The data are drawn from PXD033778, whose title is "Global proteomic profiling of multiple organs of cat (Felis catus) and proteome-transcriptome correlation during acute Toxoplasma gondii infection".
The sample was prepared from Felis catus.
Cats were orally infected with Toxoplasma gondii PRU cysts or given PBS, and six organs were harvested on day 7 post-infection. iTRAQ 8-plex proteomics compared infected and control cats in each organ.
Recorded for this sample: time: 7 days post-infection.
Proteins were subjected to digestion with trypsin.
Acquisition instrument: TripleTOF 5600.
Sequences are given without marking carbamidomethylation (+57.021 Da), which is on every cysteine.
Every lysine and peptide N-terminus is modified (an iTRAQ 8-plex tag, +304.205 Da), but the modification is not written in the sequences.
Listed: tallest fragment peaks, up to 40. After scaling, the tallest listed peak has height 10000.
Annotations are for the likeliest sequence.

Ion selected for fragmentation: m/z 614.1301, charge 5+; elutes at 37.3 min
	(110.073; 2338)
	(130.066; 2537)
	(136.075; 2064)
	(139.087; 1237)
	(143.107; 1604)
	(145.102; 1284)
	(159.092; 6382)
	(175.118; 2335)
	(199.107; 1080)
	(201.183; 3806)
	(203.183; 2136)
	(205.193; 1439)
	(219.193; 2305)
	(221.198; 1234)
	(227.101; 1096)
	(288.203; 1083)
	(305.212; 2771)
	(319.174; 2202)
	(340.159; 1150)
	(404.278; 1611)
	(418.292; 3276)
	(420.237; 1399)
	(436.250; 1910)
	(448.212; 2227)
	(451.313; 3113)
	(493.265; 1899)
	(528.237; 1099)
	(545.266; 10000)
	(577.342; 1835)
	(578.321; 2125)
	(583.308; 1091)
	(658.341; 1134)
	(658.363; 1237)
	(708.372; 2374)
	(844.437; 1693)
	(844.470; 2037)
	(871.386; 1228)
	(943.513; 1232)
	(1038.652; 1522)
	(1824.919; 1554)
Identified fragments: 159.09 immonium W; 175.12 y1; 305.21 cleaved tag; 319.17 y3; 436.25 b1; 448.21 y4; 493.27 b2; 528.24 y5-NH3; 545.27 y5; 577.34 b5++; 658.34 y6; 844.44 y8; 943.51 y9; 1038.65 b4
Leading candidate: MGLKDTPTQEDWLVSVLPEGSR (strong)
Mods: only the fixed ones; Elemental formula: C121[13C]14H220N34[15N]2O42S; Monoisotopic mass: 3065.6317 Da; Precursor mass error: -5.7 ppm; Bonds covered: 11 of 21; Species: Felis catus; Order not fixed by the main ion series: L3-K4, T6-L13, S15-V16, G20-S21